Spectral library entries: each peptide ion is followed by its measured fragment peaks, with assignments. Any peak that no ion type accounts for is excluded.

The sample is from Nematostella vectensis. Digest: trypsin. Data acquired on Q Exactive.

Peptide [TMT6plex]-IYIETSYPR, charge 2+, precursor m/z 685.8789
mz: 102.05, int: 8 "Imm-E"
mz: 112.09, int: 9 "Imm-R-NH3"
mz: 136.08, int: 36 "Imm-Y"
mz: 158.09, int: 7 "y1-NH3"
mz: 175.12, int: 28 "y1"
mz: 230.17, int: 100 "tag ion"
mz: 255.14, int: 32 "y2-NH3"
mz: 272.17, int: 14 "y2"
mz: 315.26, int: 24 "a1"
mz: 343.25, int: 25 "b1"
mz: 506.32, int: 12 "b2"
mz: 522.26, int: 4 "y4"
mz: 619.40, int: 6 "b3"
mz: 623.31, int: 10 "y5"
mz: 677.37, int: 5 "precursor-NH3++"
mz: 748.44, int: 9 "b4"
mz: 752.35, int: 4 "y6"
mz: 849.48, int: 3 "b5"
mz: 865.43, int: 4 "y7"
mz: 918.51, int: 7 "b6-H2O"
mz: 936.51, int: 4 "b6"
mz: 1028.50, int: 9 "y8"
Estimated probability: 99%

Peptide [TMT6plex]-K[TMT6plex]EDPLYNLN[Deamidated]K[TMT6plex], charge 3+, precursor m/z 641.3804
mz: 136.08, int: 6 "Imm-Y"
mz: 183.15, int: 2 "int. PL-CO"
mz: 211.14, int: 2 "int. PL"
mz: 230.17, int: 25 "tag ion"
mz: 278.11, int: 1 "int. YN"
mz: 294.22, int: 2 "b1++"
mz: 376.27, int: 23 "y1"
mz: 491.30, int: 9 "y2"
mz: 587.43, int: 1 "b1"
mz: 604.39, int: 5 "y3"
mz: 688.47, int: 3 "a2"
mz: 716.47, int: 5 "b2"
mz: 718.43, int: 8 "y4"
mz: 813.48, int: 2 "b3-H2O"
mz: 831.49, int: 100 "b3"
mz: 881.49, int: 6 "y5"
mz: 928.55, int: 5 "b4"
mz: 1013.64, int: 10 "a5"
mz: 1041.63, int: 12 "b5"
mz: 1091.63, int: 12 "y7"
mz: 1176.70, int: 3 "a6"
mz: 1204.69, int: 5 "b6"
mz: 1290.74, int: 1 "a7"
mz: 1318.73, int: 4 "b7"
mz: 1546.84, int: 2 "b9"
Estimated probability: 99%

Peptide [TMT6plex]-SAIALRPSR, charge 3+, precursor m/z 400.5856
mz: 112.09, int: 45 "Imm-R-NH3"
mz: 157.11, int: 5 "y1-H2O"
mz: 175.12, int: 53 "y1"
mz: 230.17, int: 67 "tag ion"
mz: 245.12, int: 6 "y2-NH3"
mz: 249.64, int: 6 "y4-NH3++"
mz: 262.15, int: 6 "y2"
mz: 289.21, int: 5 "a1"
mz: 317.20, int: 18 "b1"
mz: 342.18, int: 24 "y3-NH3"
mz: 359.20, int: 100 "y3"
mz: 360.24, int: 13 "a2"
mz: 388.24, int: 90 "b2"
mz: 473.33, int: 14 "a3"
mz: 498.28, int: 23 "y4-NH3"
mz: 501.32, int: 68 "b3"
mz: 572.36, int: 55 "b4"
mz: 611.36, int: 34 "y5-NH3"
mz: 628.39, int: 6 "y5"
mz: 682.40, int: 47 "y6-NH3"
mz: 685.44, int: 9 "b5"
mz: 699.42, int: 10 "y6"
mz: 795.48, int: 9 "y7-NH3"
mz: 812.51, int: 9 "y7"
mz: 841.54, int: 13 "b6"
mz: 866.52, int: 6 "y8-NH3"
mz: 883.54, int: 11 "y8"
Estimated probability: 99%